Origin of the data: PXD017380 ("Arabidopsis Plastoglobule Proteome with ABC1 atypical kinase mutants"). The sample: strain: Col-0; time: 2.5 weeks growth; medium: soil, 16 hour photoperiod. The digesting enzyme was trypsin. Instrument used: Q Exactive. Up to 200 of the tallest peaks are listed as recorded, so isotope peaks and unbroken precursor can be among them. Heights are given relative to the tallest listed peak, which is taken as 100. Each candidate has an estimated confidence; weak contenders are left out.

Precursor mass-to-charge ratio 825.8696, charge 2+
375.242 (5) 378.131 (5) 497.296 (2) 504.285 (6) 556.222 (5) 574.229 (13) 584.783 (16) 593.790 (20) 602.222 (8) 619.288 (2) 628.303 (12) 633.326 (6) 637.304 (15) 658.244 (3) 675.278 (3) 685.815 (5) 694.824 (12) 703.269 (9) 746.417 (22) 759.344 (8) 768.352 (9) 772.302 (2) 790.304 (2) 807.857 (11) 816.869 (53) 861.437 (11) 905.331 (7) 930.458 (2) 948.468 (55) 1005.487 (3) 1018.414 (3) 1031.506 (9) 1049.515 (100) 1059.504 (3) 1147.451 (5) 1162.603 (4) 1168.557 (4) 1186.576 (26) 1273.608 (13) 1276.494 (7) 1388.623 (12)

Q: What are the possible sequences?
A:
#1 DFDSHTSDLEEISR (0.99)

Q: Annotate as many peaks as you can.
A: y_3 (375.242); y_4 (504.285); y_5 (633.326); y_6 (746.417); y_7 (861.437); y_8 (948.468); y_9 (1049.515); y_10 (1186.576); y_10^2 (593.790); y_11 (1273.608); y_11^2 (637.304); y_12 (1388.623); y_12^2 (694.824); y_13^2 (768.352); b_3 (378.131); b_5 (602.222); b_6 (703.269); b_7 (790.304); b_8 (905.331); b_9 (1018.414); b_10 (1147.451); b_10^2 (574.229); b_11 (1276.494); y_8-H2O (930.458); y_9-H2O (1031.506); y_10-H2O (1168.557); y_10-H2O^2 (584.783); y_11-H2O^2 (628.303); y_12-H2O^2 (685.815); y_13-H2O^2 (759.344); b_7-H2O (772.302); a_6 (675.278); parent-H2O^2 (816.869)

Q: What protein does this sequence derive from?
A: Photosystem I P700 chlorophyll a apoprotein A1 (psaA, P56766), residues 55 to 68; it is shared, with other genes numbering 1.